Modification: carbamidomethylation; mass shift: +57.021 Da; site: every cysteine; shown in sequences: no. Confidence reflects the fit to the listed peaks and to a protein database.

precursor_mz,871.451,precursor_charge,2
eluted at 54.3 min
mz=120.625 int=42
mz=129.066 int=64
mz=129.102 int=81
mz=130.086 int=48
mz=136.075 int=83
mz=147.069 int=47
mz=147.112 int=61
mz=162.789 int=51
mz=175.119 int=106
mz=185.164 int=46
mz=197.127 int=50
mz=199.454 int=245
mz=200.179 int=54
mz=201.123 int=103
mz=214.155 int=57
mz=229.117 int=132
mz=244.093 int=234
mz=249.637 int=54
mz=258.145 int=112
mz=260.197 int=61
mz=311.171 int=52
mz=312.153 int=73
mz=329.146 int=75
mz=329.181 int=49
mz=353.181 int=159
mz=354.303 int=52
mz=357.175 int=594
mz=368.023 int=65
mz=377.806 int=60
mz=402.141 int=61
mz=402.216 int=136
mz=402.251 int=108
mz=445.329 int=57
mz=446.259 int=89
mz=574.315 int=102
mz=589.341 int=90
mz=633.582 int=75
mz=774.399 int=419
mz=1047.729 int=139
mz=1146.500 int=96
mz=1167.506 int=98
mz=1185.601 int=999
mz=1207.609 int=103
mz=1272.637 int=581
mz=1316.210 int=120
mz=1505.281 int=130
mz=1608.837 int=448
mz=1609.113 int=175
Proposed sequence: IDQISPNSIAEQADLK 0.99
Modifications: none
Molecular formula: C74H124N20O28
Explained intensity: 52%
Backbone bonds with an ion: 9 of 15
Precursor neutral mass: 1740.887 Da
Residues whose order the peaks leave open: I1-D2, P6-I9, A10-E11, A13-D14
Ions assigned:
ion	m/z
y_1	147.112
y_2	260.197
y_4	446.259
y_5	574.315
y_7	774.399
y_11	1185.601
y_12	1272.637
b_2	229.117
b_3	357.175
y_1-H2O	129.102
y_1-NH3	130.086
a_2	201.123
a_3	329.181
int(DQ)	244.093
int(AEQ)	329.146

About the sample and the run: Sample species: Schistosoma mansoni. Reanalysis of shotgun proteomics data from dissected esophageal fragments of adult Schistosoma mansoni worms, aimed at characterising esophageal gland proteins (such as MEG proteins) as potential vaccine antigens. The original design compared esophageal fragments with the posterior male body as a reference proteome. Recorded for this sample: material: esophageal fragment of adult worm; time: adult, 45 days after mouse infection. The proteins had been digested by trypsin. Instrument = Q Exactive HF.